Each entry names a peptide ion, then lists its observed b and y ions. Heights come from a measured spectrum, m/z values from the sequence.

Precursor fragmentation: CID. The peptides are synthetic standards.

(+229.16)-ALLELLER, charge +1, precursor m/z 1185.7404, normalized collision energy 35
    [414.291, 26] (b(2)+)
    [417.246, 2] (y(3)+)
    [527.375, 16] (b(3)+)
    [530.330, 19] (y(4)+)
    [656.418, 75] (b(4)+)
    [659.372, 35] (y(5)+)
    [769.502, 79] (b(5)+)
    [772.456, 74] (y(6)+)
    [882.586, 57] (b(6)+)
    [885.540, 74] (y(7)+)
    [1011.629, 100] (b(7)+)

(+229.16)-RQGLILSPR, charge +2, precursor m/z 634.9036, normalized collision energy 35
    [272.172, 16] (y(2)+)
    [342.721, 22] (b(4)++)
    [359.204, 25] (y(3)+)
    [386.271, 53] (b(1)+)
    [399.263, 9] (b(5)++)
    [442.272, 6] (y(8)++)
    [455.805, 28] (b(6)++)
    [472.288, 22] (y(4)+)
    [499.321, 34] (b(7)++)
    [514.330, 34] (b(2)+)
    [547.848, 66] (b(8)++)
    [571.351, 56] (b(3)+)
    [585.372, 69] (y(5)+)
    [684.435, 22] (b(4)+)
    [755.477, 47] (y(7)+)
    [797.519, 31] (b(5)+)
    [883.536, 100] (y(8)+)
    [910.604, 34] (b(6)+)
    [997.636, 41] (b(7)+)
    [1094.688, 41] (b(8)+)

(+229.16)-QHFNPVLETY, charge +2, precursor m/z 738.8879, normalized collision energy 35
    [283.129, 4] (y(2)+)
    [358.229, 2] (b(1)+)
    [412.171, 2] (y(3)+)
    [427.230, 18] (b(5)++)
    [476.764, 50] (b(6)++)
    [495.288, 5] (b(2)+)
    [525.255, 4] (y(4)+)
    [533.306, 42] (b(7)++)
    [597.827, 100] (b(8)++)
    [624.324, 4] (y(5)+)
    [642.356, 9] (b(3)+)
    [648.351, 62] (b(9)++)
    [721.377, 21] (y(6)+)
    [756.399, 37] (b(4)+)
    [835.420, 2] (y(7)+)
    [853.452, 1] (b(5)+)
    [952.520, 30] (b(6)+)
    [1065.604, 21] (b(7)+)
    [1194.647, 5] (b(8)+)

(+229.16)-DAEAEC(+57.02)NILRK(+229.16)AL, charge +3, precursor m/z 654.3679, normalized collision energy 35
    [345.197, 27] (b(1)+)
    [358.753, 2] (y(4)++)
    [415.295, 2] (y(5)++)
    [416.234, 4] (b(2)+)
    [471.837, 5] (y(6)++)
    [528.858, 6] (y(7)++)
    [545.277, 25] (b(3)+)
    [560.397, 17] (y(3)+)
    [608.873, 63] (y(8)++)
    [616.314, 100] (b(4)+)
    [673.395, 4] (y(9)++)
    [701.353, 8] (b(10)++)
    [708.913, 39] (y(10)++)
    [716.498, 2] (y(4)+)
    [745.357, 31] (b(5)+)
    [773.435, 12] (y(11)++)
    [808.953, 62] (y(12)++)
    [829.582, 4] (y(5)+)
    [905.387, 29] (b(6)+)
    [915.501, 2] (b(12)++)
    [1019.430, 11] (b(7)+)
    [1132.514, 3] (b(8)+)
    [1245.598, 1] (b(9)+)

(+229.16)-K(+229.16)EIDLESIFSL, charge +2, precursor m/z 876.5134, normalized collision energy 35
    [366.202, 2] (y(3)+)
    [529.337, 6] (b(5)++)
    [587.428, 2] (b(1)+)
    [593.858, 27] (b(6)++)
    [637.374, 59] (b(7)++)
    [693.916, 75] (b(8)++)
    [695.361, 13] (y(6)+)
    [716.471, 3] (b(2)+)
    [767.450, 100] (b(9)++)
    [808.445, 3] (y(7)+)
    [810.966, 70] (b(10)++)
    [829.555, 4] (b(3)+)
    [944.582, 12] (b(4)+)
    [1057.666, 3] (b(5)+)
    [1186.708, 7] (b(6)+)
    [1273.740, 4] (b(7)+)
    [1386.824, 4] (b(8)+)

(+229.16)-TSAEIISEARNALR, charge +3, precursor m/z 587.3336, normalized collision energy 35
    [175.119, 9] (y(1)+)
    [288.203, 3] (y(2)+)
    [315.196, 1] (y(5)++)
    [331.218, 4] (b(1)+)
    [350.714, 43] (y(6)++)
    [359.240, 5] (y(3)+)
    [415.236, 3] (y(7)++)
    [418.250, 4] (b(2)+)
    [458.752, 3] (y(8)++)
    [473.283, 15] (y(4)+)
    [489.287, 13] (b(3)+)
    [515.294, 5] (y(9)++)
    [571.836, 55] (y(10)++)
    [618.330, 59] (b(4)+)
    [629.384, 2] (y(5)+)
    [636.357, 7] (y(11)++)
    [644.359, 15] (b(10)++)
    [671.875, 8] (y(12)++)
    [700.421, 8] (y(6)+)
    [701.380, 19] (b(11)++)
    [715.392, 21] (y(13)++)
    [731.414, 49] (b(5)+)
    [736.899, 50] (b(12)++)
    [793.441, 100] (b(13)++)
    [844.498, 13] (b(6)+)
    [916.496, 2] (y(8)+)
    [931.530, 3] (b(7)+)
    [1060.572, 9] (b(8)+)

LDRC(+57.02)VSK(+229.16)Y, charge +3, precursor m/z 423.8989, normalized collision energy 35
    [182.081, 21] (y(1)+)
    [229.118, 2] (b(2)+)
    [313.689, 2] (y(3)++)
    [322.663, 10] (b(5)++)
    [363.223, 20] (y(4)++)
    [366.179, 13] (b(6)++)
    [385.219, 1] (b(3)+)
    [521.289, 9] (y(6)++)
    [539.339, 23] (y(2)+)
    [544.808, 100] (b(7)++)
    [545.250, 59] (b(4)+)
    [578.803, 18] (y(7)++)
    [626.371, 21] (y(3)+)
    [644.318, 4] (b(5)+)

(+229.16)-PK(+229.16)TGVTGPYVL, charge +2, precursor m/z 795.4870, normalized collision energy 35
    [471.313, 4] (b(5)++)
    [491.286, 2] (y(4)+)
    [521.837, 8] (b(6)++)
    [550.347, 12] (b(7)++)
    [598.874, 7] (b(8)++)
    [649.356, 2] (y(6)+)
    [680.405, 100] (b(9)++)
    [684.481, 2] (b(2)+)
    [729.940, 89] (b(10)++)
    [785.529, 2] (b(3)+)
    [842.550, 2] (b(4)+)
    [941.618, 13] (b(5)+)
    [1042.666, 9] (b(6)+)
    [1099.688, 8] (b(7)+)
    [1359.804, 2] (b(9)+)

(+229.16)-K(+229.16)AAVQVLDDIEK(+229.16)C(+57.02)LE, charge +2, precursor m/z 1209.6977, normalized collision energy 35
    [584.895, 3] (b(7)++)
    [587.428, 29] (b(1)+)
    [642.408, 7] (b(8)++)
    [658.465, 12] (b(2)+)
    [699.922, 13] (b(9)++)
    [729.502, 25] (b(3)+)
    [731.887, 3] (y(10)++)
    [756.464, 2] (b(10)++)
    [778.433, 25] (y(4)+)
    [828.571, 24] (b(4)+)
    [845.450, 5] (y(12)++)
    [880.969, 3] (y(13)++)
    [907.476, 12] (y(5)+)
    [916.487, 5] (y(14)++)
    [956.629, 32] (b(5)+)
    [999.614, 39] (b(12)++)
    [1020.560, 55] (y(6)+)
    [1055.698, 22] (b(6)+)
    [1079.629, 92] (b(13)++)
    [1135.587, 100] (y(7)+)
    [1168.782, 24] (b(7)+)
    [1250.614, 16] (y(8)+)
    [1283.809, 62] (b(8)+)
    [1363.698, 20] (y(9)+)
    [1398.836, 46] (b(9)+)
    [1462.766, 9] (y(10)+)
    [1511.920, 14] (b(10)+)
    [1590.825, 8] (y(11)+)
    [1640.962, 19] (b(11)+)
    [1689.893, 7] (y(12)+)
    [1760.930, 8] (y(13)+)
    [1831.967, 9] (y(14)+)

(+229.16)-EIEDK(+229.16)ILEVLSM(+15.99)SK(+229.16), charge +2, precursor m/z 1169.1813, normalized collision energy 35
    [359.213, 8] (b(1)+)
    [376.276, 13] (y(1)+)
    [463.308, 25] (y(2)+)
    [472.297, 10] (b(2)+)
    [601.339, 19] (b(3)+)
    [610.343, 6] (y(3)+)
    [632.873, 42] (y(9)++)
    [650.400, 4] (b(7)++)
    [697.375, 19] (y(4)+)
    [714.921, 21] (b(8)++)
    [716.366, 100] (b(4)+)
    [764.455, 13] (b(9)++)
    [810.459, 25] (y(5)+)
    [811.502, 90] (y(10)++)
    [820.997, 10] (b(10)++)
    [864.513, 8] (b(11)++)
    [869.015, 15] (y(11)++)
    [909.528, 25] (y(6)+)
    [933.537, 4] (y(12)++)
    [981.547, 6] (b(13)++)
    [990.079, 25] (y(13)++)
    [1038.570, 23] (y(7)+)
    [1073.624, 38] (b(5)+)
    [1151.654, 35] (y(8)+)
    [1186.708, 37] (b(6)+)
    [1264.738, 12] (y(9)+)
    [1299.792, 44] (b(7)+)
    [1428.835, 63] (b(8)+)
    [1527.903, 50] (b(9)+)
    [1621.996, 33] (y(10)+)
    [1640.988, 46] (b(10)+)
    [1728.020, 13] (b(11)+)
    [1737.023, 6] (y(11)+)
    [1866.066, 4] (y(12)+)
    [1875.055, 4] (b(12)+)
    [1962.087, 4] (b(13)+)
    [1979.150, 4] (y(13)+)

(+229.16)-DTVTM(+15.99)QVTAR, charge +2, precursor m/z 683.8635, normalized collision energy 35
    [246.156, 8] (y(2)+)
    [345.197, 81] (b(1)+)
    [347.204, 8] (y(3)+)
    [361.187, 3] (y(6)++)
    [446.272, 51] (y(4)+)
    [511.769, 7] (y(9)++)
    [545.313, 59] (b(3)+)
    [574.331, 8] (y(5)+)
    [646.361, 83] (b(4)+)
    [721.366, 19] (y(6)+)
    [822.414, 44] (y(7)+)
    [921.482, 100] (y(8)+)
    [1020.523, 32] (b(7)+)
    [1022.530, 69] (y(9)+)
    [1121.571, 24] (b(8)+)
    [1192.608, 95] (b(9)+)

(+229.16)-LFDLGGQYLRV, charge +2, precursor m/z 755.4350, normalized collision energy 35
    [343.254, 14] (b(1)+)
    [387.271, 1] (y(3)+)
    [490.323, 8] (b(2)+)
    [550.335, 3] (y(4)+)
    [584.311, 2] (y(10)++)
    [605.350, 100] (b(3)+)
    [678.393, 2] (y(5)+)
    [696.896, 3] (b(10)++)
    [718.434, 10] (b(4)+)
    [735.415, 7] (y(6)+)
    [775.455, 5] (b(5)+)
    [792.436, 9] (y(7)+)
    [832.477, 2] (b(6)+)
    [905.520, 64] (y(8)+)
    [960.535, 9] (b(7)+)
    [1020.547, 5] (y(9)+)
    [1123.599, 3] (b(8)+)
    [1167.616, 7] (y(10)+)
    [1236.683, 2] (b(9)+)